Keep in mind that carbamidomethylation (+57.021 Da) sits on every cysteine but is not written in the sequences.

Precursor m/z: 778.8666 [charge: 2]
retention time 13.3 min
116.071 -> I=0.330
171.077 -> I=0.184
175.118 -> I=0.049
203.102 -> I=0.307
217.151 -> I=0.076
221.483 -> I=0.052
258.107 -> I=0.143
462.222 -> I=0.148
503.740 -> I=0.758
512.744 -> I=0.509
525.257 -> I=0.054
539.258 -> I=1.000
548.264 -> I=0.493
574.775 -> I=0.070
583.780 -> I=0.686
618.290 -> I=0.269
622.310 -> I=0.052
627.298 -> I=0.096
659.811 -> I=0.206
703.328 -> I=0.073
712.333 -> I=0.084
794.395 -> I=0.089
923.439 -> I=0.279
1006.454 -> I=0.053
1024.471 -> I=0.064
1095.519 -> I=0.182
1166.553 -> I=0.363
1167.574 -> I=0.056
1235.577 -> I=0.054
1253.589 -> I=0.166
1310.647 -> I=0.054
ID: ARHDAATAETAASTSP (99%)
PTMs: none
Molecular formula: C62H101N21O26
Precursor error: -2.6 ppm
Share of listed intensity explained: 88%
Cleavages seen: 10 of 15
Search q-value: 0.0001
Protein: Acyl-CoA synthetase, long-chain fatty acid:CoA ligase (FRAAL3553, Q0RJW4)
Residues the ladder does not order: A1-A5, T7-A8
Annotation: 116.07: y1, 203.10: y2, 258.11: DAA internal, 462.22: y5, 503.74: b10-H2O++, 512.74: b10++, 539.26: b11-H2O++, 548.26: b11++, 574.78: b12-H2O++, 583.78: b12++, 618.29: b13-H2O++, 622.31: b6, 627.30: b13++, 712.33: b15-H2O++, 794.40: b8, 923.44: b9, 1006.45: y11, 1024.47: b10, 1095.52: b11, 1166.55: b12, 1235.58: b13-H2O, 1253.59: b13

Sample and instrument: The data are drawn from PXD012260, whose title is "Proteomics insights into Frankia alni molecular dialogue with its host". Derived from Frankia alni ACN14a. Experimental condition: strain: ACN14a. For digestion, trypsin was used. Acquired on Q Exactive.